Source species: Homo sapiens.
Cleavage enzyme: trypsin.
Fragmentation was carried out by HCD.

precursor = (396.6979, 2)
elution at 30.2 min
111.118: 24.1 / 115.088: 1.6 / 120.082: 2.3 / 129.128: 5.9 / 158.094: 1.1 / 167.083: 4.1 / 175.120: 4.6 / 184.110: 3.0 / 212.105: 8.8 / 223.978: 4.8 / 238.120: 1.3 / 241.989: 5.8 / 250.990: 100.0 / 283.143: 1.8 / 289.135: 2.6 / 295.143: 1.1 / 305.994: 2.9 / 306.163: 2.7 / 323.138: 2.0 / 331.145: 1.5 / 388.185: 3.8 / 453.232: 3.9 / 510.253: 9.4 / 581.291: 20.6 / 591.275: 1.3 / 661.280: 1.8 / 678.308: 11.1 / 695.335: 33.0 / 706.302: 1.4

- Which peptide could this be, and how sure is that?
  PNAGFMR
Match confidence: 99%
Also possible: n/a

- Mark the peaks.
  imm. F at 120.082, y1-NH3 at 158.094, y1 at 175.120, a2 at 184.110, b2 at 212.105, b3 at 283.143, y2-NH3 at 289.135, y2 at 306.163, b4-NH3 at 323.138, precursor-NH3²⁺ at 388.185, y3 at 453.232, y4 at 510.253, y5 at 581.291, y6-NH3 at 678.308, y6 at 695.335

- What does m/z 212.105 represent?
  That's b2 at m/z 212.105, in other words the first 2 residues (PN), charge 1+.